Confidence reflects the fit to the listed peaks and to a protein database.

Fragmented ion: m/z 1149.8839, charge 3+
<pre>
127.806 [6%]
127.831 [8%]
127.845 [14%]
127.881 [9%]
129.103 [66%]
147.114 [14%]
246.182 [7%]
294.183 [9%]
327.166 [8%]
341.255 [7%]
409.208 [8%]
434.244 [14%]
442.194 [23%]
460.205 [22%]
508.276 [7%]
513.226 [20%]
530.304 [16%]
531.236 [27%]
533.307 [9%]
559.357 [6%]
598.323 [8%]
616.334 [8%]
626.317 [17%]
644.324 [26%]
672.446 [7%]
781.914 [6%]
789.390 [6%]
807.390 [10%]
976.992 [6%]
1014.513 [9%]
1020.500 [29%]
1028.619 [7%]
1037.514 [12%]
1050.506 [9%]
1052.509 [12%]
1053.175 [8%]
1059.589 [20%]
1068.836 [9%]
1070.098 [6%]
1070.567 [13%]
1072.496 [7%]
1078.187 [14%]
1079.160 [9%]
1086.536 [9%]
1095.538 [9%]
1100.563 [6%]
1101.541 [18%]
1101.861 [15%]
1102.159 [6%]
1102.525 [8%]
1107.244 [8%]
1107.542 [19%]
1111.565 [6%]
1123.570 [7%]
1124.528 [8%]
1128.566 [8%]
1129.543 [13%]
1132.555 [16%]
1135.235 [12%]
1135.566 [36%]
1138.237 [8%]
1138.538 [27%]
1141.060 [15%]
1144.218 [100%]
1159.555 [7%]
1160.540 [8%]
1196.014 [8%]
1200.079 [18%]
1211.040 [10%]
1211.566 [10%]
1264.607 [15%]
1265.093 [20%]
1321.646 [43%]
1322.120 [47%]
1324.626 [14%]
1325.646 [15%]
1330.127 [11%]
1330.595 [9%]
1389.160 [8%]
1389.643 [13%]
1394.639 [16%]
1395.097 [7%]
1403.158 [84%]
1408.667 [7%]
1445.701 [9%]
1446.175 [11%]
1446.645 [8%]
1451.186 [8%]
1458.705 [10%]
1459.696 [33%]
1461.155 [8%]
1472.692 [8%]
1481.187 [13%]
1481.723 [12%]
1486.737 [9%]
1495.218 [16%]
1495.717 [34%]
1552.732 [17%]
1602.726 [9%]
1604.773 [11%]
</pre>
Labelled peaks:
147.11: y1 +K
246.18: y2 +V
434.24: y4 +GM
533.31: y5 +V
1059.59: y9
530.30: y9++
781.91: y13++
976.99: y16++ +FEN
1020.50: y17++ +S
1135.57: y19++ +MV
1200.08: y20++ +E
1264.61: y21++ +E
1403.16: y23++ +YN
1459.70: y24++ +I
1495.22: y25++ +A
1408.67: b12
129.10: y1-H2O
644.32: y11-H2O++
1394.64: y23-NH3++
1451.19: y24-NH3++
327.17: b3-H2O
442.19: b4-NH3
513.23: b5-NH3
626.32: b6-NH3
789.39: b7-NH3
1160.54: b10-H2O
1144.22: p-NH3+++
531.24: int(MDQR)
1495.72: y25++ isotope
Best match: ESKNAIYNEEMVSFENKEMDQREIVGMVK [99%]
Modifications: none; Formula: C146H235N39O51S3; Monoisotopic mass: 3446.6156 Da; Cleavages seen: 14 of 28; Protein's organism: Methanococcus maripaludis; Observed mass: 3446.630 Da

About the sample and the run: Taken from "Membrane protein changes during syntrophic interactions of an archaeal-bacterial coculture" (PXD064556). Organisms in this study: Nitratidesulfovibrio vulgaris str. Hildenborough and Methanococcus maripaludis S2. The study examines how membrane proteins change when the methanogenic archaeon Methanococcus maripaludis grows in syntrophic coculture with the bacterium Desulfovibrio vulgaris. Monocultures of each partner and cocultures were grown anaerobically in CCMA medium to stationary phase, in 5 biological replicates each, and analysed by label-free proteomics. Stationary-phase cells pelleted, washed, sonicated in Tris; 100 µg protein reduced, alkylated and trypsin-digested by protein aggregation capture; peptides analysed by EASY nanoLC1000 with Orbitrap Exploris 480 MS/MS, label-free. Recorded for this sample: treatment: monoculture; material: whole cells; medium: CCMA medium, anaerobic, 37 °C; time: stationary phase. The digest was prepared with trypsin. These are HCD spectra acquired on Orbitrap Exploris 480.